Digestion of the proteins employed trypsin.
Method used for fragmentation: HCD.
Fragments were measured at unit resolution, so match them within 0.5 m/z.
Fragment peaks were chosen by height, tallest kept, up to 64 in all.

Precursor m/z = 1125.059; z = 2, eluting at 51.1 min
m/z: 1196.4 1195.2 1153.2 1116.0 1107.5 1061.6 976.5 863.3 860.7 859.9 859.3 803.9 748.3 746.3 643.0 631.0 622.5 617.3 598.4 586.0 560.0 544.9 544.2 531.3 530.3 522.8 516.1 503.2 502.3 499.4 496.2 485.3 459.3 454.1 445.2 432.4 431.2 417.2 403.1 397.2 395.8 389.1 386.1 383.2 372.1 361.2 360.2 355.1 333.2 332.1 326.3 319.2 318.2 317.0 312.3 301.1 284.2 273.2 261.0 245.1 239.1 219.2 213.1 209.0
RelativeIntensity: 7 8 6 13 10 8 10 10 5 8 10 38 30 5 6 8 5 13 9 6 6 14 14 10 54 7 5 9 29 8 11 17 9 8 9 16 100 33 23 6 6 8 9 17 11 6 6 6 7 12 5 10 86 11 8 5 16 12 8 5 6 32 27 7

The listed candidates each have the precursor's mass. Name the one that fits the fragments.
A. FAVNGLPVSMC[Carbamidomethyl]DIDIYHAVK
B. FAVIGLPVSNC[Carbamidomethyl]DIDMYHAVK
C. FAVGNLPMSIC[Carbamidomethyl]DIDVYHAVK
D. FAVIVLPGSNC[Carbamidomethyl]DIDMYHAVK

D

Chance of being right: 99%
Labelled peaks: 317.0 [y3 +AVK], 454.1 [y4 +H], 617.3 [y5 +Y], 748.3 [y6 +M], 863.3 [y7 +D], 976.5 [y8 +I], 803.9 [y14++], 219.2 [b2 +FA], 318.2 [b3 +V], 431.2 [b4 +I], 530.3 [b5 +V], 746.3 [y13-H2O++], 301.1 [b3-NH3], 403.1 [a4], 502.3 [a5], 1116.0 [precursor-H2O++], 531.3 [b5 isotope]